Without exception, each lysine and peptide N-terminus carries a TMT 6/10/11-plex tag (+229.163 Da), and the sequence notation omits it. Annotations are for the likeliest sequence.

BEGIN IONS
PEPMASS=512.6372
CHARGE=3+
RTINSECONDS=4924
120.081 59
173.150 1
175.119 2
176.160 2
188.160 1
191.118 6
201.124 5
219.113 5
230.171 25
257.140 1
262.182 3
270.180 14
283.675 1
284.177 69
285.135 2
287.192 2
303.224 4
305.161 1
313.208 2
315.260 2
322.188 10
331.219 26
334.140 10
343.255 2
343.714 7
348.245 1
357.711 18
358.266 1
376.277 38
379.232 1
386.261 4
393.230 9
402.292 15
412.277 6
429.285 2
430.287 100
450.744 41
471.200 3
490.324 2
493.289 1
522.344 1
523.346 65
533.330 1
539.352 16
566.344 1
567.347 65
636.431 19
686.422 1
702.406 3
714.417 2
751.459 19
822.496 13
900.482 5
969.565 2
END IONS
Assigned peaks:
  376.277 y1
  523.346 y2
  636.431 y3
  751.459 y4
  822.496 y5
  969.565 y6
  331.219 b1
  430.287 b2
  567.347 b3
  284.177 b3(2+)
  714.417 b4
  357.711 b4(2+)
  393.230 b5(2+)
  900.482 b6
  450.744 b6(2+)
  358.266 y1-H2O
  412.277 b2-H2O
  303.224 a1
  402.292 a2
  539.352 a3
  686.422 a4
  191.118 FA-CO internal
  219.113 FA internal
  257.140 HF-CO internal
  285.135 HF internal
  334.140 FAD internal
  471.200 HFAD internal
  120.081 immonium F
  230.171 tag ion
Top hit: TVHFADIFK 99%
Modifications: only the fixed ones
Elemental formula: C68[13C]8H116N14[15N]2O17
Calculated monoisotopic mass: 1534.8913 Da
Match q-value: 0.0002
Protein match: Probable cytochrome P450 6a20 (Cyp6a20, Q9V773)
Organism: Drosophila melanogaster
Neutral mass: 1534.890 Da

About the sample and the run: The analysed material came from Drosophila melanogaster. Sample details: run type: fraction series; strain: w1118; material: thorax (skeletal muscle), male; mixed conditions: age 1 week and 8 weeks; fraction: 8. Digestion enzyme: trypsin. Data were collected with HCD fragmentation on Orbitrap Fusion.